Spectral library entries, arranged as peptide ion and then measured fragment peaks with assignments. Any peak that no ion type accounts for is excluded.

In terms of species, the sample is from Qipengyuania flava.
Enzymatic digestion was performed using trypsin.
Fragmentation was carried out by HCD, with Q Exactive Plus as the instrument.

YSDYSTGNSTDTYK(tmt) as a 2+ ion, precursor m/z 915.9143
136.075 → 1000 (immonium Y); 171.076 → 21 (int. ST-H2O)
189.088 → 23 (int. ST); 203.066 → 22 (int. SD)
223.107 → 110 (a2); 230.169 → 193 (cleaved tag)
233.090 → 116 (b2-H2O); 251.102 → 344 (b2)
273.119 → 18 (int. TGN); 279.096 → 37 (int. DY)
338.134 → 27 (a3); 348.117 → 319 (b3-H2O)
360.149 → 25 (int. STGN); 366.128 → 430 (b3)
376.275 → 396 (y1); 501.196 → 97 (a4)
529.190 → 23 (b4); 539.338 → 304 (y2)
640.384 → 438 (y3); 755.409 → 260 (y4)
856.460 → 237 (y5); 943.492 → 303 (y6)
1040.501 → 23 (y7-NH3); 1057.528 → 94 (y7)
1097.534 → 27 (y8-NH3); 1114.558 → 322 (y8)
1285.604 → 26 (y10-NH3); 1286.611 → 27 (y10-NH3 isotope)
1302.638 → 166 (y10)
Estimated confidence: 99%